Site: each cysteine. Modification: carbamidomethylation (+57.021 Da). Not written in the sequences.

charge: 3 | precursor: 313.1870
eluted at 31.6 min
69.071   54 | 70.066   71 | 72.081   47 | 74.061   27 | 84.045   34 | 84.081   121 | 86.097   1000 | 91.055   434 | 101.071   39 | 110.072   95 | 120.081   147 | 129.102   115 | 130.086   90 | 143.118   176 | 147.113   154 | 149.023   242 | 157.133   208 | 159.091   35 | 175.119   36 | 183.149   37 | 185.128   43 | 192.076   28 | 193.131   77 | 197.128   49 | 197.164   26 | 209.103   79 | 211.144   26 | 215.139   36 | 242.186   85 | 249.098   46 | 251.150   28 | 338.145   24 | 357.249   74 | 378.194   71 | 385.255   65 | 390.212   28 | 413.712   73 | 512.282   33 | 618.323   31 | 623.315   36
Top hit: IAIQHLDK (0.90)
Modified residues: none; Elemental formula: C42H72N12O12; Calculated mass: 936.5393 Da; Bonds covered: 3 of 7; From protein: T-complex protein 1 subunit epsilon (Cct5, P80316); Protein positions: 143-150; Taxon: Mus musculus
Interpreted peaks: 74.061 y1++, 84.045 imm. Q-NH3, 84.081 imm. K-NH3, 86.097 imm. L/I, 101.071 imm. Q, 110.072 imm. H, 129.102 y1-H2O, 130.086 y1-NH3, 147.113 y1, 157.133 a2, 185.128 b2, 251.150 internal HL, 512.282 y4, 623.315 y5-NH3

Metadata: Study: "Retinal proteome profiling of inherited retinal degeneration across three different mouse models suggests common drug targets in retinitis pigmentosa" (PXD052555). Sample: Mus musculus. Sample conditions: material: retina; genotype: wild type; health: healthy; time: postnatal day 38; setting: dark rearing to postnatal day 28, then cyclic light rearing for 9 days; sex: female. The protease used was trypsin. Acquisition: HCD on Q Exactive.